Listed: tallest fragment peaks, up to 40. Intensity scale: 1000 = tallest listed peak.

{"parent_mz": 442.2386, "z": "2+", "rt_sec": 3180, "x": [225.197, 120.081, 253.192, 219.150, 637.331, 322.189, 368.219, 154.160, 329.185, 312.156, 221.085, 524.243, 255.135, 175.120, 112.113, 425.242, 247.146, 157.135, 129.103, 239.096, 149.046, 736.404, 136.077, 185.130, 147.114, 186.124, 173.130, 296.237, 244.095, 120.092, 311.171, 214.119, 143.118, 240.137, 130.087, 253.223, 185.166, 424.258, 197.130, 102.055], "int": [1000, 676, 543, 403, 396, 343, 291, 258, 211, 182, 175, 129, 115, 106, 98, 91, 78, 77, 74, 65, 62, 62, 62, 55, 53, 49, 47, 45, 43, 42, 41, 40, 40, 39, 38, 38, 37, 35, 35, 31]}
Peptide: FVLSDFR
Confidence: 99%
Modifications: none
Share of listed intensity explained: 35%
Bonds covered: 5 of 6
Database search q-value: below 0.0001
Protein: Small ribosomal subunit protein uS14m (MRP2, P10663)
Neutral mass: 882.463 Da
Residues the ladder does not order: S4-D5
Assigned peaks:
120.081 Imm-F
175.120 y1
219.150 a2
247.146 b2
322.189 y2
524.243 y4
637.331 y5
736.404 y6

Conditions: Derived from Saccharomyces cerevisiae. The sample: material: mitochondria; genotype: wild type; method: Orbitrap Exploris 480, DDA positive mode. Proteins were subjected to digestion with trypsin. Dissociation method: HCD.